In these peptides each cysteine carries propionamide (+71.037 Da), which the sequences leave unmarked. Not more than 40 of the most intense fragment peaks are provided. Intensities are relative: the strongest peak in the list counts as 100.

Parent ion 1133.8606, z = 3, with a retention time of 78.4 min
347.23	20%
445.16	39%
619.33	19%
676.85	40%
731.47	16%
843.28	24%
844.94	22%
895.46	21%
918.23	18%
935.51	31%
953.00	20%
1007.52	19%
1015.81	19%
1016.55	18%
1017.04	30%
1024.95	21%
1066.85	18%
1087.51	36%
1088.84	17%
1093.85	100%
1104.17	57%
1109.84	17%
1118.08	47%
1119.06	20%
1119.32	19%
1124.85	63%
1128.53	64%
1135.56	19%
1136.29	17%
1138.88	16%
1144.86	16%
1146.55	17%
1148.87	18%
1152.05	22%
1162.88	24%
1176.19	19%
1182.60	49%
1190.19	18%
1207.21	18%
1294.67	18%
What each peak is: {"1118.08": "y23++", "935.51": "y9", "844.94": "y18++", "895.46": "y19++", "1024.95": "b17++", "347.23": "y3", "619.33": "y13++", "1007.52": "y21-NH3++", "1294.67": "y14", "731.47": "y7"}
Proposed peptide: [Formyl]-ESESCDCLQGFQLTHSLGGGTGSGM[Oxidation]GTLLISK (doubtful); else ES[Formyl]ESCDCLQGFQLTHSLGGGTGSGM[Oxidation]GTLLISK (doubtful); else ESES[Formyl]CDCLQGFQLTHSLGGGTGSGM[Oxidation]GTLLISK (doubtful)
The doubt is over which residue is modified.

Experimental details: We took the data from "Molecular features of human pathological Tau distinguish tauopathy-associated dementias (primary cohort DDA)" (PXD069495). The sample is from Homo sapiens. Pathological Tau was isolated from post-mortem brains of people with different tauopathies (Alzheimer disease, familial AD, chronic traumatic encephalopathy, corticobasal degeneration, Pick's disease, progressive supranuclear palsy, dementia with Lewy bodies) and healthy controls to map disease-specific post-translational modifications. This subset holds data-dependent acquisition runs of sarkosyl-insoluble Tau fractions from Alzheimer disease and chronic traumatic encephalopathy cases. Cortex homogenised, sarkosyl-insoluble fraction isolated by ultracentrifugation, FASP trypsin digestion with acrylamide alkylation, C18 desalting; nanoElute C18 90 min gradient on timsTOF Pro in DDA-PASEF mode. Experimental condition: material: cerebral cortex; clinical group: chronic traumatic encephalopathy; extract: sarkosyl-insoluble fraction. Digestion was done with trypsin. Which instrument? timsTOF Pro.